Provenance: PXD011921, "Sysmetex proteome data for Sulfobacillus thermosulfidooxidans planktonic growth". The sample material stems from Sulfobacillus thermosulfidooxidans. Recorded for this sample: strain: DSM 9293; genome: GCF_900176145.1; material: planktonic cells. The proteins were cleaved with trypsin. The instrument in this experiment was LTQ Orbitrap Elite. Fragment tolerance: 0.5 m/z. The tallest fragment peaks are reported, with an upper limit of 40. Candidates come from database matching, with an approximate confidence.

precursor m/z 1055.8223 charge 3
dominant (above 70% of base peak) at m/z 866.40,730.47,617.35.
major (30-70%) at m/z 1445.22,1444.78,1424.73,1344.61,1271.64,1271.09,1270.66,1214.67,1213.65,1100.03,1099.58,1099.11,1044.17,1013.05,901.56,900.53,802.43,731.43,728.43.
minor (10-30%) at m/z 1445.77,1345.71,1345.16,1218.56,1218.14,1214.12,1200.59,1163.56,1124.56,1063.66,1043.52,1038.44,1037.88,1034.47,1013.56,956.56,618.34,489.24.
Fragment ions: 1099.58 -> y(20)++; 1344.61 -> y(24)++; 1271.09 -> y(23)++; 1445.22 -> y(26)++; 1424.73 -> y(13); 1214.12 -> y(22)++; 489.24 -> y(4); 1013.56 -> y(18)++; 1163.56 -> y(21)++; 1218.14 -> b(22)++; 956.56 -> y(17)++
Rank 1: FESNFNTQATNRN(+0.98)TDGSTDYGILQ(+0.98)INSR (confidence 35%); FESNFNTQ(+0.98)ATNRNTDGSTDYGILQ(+0.98)INSR (confidence 20%); FESNFNTQ(+0.98)ATNRN(+0.98)TDGSTDYGILQINSR (confidence 10%); FESNFNTQATN(+0.98)RNTDGSTDYGILQ(+0.98)INSR (confidence 5%)
These differ only in where the modification sits.